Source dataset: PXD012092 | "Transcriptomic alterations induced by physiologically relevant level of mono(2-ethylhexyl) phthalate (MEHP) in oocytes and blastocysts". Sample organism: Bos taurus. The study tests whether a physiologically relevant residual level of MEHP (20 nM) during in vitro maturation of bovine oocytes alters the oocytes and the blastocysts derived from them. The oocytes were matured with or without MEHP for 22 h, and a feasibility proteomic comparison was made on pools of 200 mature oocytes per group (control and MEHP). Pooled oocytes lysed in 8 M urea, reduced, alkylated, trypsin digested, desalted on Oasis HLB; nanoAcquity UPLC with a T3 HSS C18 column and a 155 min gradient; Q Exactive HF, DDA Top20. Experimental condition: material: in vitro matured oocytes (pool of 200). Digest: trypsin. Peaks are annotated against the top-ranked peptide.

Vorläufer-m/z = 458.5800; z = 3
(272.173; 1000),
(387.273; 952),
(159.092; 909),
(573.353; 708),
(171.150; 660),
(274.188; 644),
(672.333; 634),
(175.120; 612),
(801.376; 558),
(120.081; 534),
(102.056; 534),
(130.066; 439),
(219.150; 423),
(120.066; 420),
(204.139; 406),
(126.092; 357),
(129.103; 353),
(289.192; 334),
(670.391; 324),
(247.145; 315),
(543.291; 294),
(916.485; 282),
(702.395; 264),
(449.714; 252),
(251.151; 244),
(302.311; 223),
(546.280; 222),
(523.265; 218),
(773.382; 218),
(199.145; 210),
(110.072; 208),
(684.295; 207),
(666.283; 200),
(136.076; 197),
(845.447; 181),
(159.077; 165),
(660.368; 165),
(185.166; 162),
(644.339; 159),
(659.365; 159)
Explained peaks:
175.120	y1
274.188	y2
387.273	y3
573.353	y4
702.395	y5
543.291	b5
672.333	b6
801.376	b7
102.056	a1
644.339	a6
773.382	a7
159.092	immonium W
Potential peptides: {"ERVTGEEWLVR": 0.99}
Precursor error: +6.0 ppm; Matched intensity: 42%; Backbone bonds with an ion: 6 of 10; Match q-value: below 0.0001; Taxon: Bos taurus; Precursor neutral mass: 1372.718 Da